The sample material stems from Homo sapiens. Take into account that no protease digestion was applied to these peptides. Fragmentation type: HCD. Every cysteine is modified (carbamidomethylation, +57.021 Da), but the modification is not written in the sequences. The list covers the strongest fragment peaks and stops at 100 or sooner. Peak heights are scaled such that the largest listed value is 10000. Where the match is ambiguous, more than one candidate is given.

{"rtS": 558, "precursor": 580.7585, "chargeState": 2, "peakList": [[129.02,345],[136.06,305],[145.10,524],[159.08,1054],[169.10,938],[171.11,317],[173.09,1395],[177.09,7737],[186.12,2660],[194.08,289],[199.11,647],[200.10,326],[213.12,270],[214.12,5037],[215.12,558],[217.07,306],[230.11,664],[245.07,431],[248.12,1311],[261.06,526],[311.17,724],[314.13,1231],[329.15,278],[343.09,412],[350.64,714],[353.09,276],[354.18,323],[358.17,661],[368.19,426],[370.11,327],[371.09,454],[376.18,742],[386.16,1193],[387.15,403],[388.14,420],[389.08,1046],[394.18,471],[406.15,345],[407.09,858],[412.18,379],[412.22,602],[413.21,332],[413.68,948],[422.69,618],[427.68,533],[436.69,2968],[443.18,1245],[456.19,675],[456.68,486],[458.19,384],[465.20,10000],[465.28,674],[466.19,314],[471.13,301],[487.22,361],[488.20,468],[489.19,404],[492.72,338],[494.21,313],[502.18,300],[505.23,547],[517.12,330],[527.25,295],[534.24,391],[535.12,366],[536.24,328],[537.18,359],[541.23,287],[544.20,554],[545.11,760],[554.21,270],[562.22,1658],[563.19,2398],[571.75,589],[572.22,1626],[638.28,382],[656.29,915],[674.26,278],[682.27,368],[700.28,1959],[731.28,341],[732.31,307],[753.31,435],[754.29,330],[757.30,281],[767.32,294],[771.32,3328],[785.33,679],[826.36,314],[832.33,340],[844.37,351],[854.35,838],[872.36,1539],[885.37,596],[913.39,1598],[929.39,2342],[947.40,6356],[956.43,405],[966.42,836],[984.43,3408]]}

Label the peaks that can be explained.
mz,ion
177.09,y(2)
248.12,y(3)
376.18,y(4)
505.23,y(5)
947.40,y(9)
214.12,b(3)
311.17,b(4)
412.22,b(5)
527.25,b(6)
656.29,b(7)
785.33,b(8)
913.39,b(9)
984.43,b(10)
159.08,y(2)-18
230.11,y(3)-18
358.17,y(4)-18
487.22,y(5)-18
488.20,y(5)-17
731.28,y(7)-18
832.33,y(8)-18
929.39,y(9)-18
638.28,b(7)-18
767.32,b(8)-18
966.42,b(10)-18
186.12,a(3)
956.43,a(10)
571.75,prec-18^2+
145.10,internal AT-28
171.11,internal PT-28
173.09,internal AT
199.11,internal PT
200.10,internal QA
314.13,internal PTD
329.15,internal EQA
387.15,internal EEQ
443.18,internal PTDE
458.19,internal EEQA
502.18,internal DEEQ
572.22,internal PTDEE
700.28,internal PTDEEQ

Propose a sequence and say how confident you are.
GGVPTDEEQATG
Confidence: 0.99
Other possibilities: -

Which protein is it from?
Cytochrome c oxidase subunit 5B, mitochondrial (COX5B, P10606), residues 35 to 46.

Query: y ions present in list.
y2, y3, y4, y5 and y9.

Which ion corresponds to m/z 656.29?
The identity of the m/z 656.29 peak is b(7): the first 7 residues (GGVPTDE), charge 1+.